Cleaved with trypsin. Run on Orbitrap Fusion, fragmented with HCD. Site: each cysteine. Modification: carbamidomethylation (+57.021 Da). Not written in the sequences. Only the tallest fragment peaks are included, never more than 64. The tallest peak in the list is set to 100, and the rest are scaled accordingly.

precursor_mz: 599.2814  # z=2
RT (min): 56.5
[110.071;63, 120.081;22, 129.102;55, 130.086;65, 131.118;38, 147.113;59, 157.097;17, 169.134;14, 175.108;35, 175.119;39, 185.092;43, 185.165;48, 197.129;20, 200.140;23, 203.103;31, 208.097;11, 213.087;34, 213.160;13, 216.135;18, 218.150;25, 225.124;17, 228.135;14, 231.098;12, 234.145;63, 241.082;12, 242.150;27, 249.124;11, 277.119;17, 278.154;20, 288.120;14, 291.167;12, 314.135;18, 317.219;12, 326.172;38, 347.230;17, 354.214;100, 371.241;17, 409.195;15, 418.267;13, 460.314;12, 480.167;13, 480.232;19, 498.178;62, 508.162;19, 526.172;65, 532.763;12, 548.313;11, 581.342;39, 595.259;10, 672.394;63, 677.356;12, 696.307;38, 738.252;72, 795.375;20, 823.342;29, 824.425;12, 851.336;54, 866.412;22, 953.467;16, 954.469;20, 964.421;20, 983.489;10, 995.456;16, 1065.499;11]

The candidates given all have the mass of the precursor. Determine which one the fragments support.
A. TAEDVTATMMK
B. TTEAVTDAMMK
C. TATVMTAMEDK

TTEAVTDAMMK, labeled B. Matched ions (b and y): 3 for A, 10 for B and 1 for C.

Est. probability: 99%
Peak identities:
mz,ion
130.086,y1-NH3+
147.113,y1+
129.102,y1-H2O+
185.092,b2-H2O+
696.307,y6+
175.108,a2+
203.103,b2+
866.412,y8+
278.154,y2+
795.375,y7+
480.232,y4+
314.135,b3-H2O+
995.456,y9+
409.195,y3+
288.120,internal TDA
595.259,y5+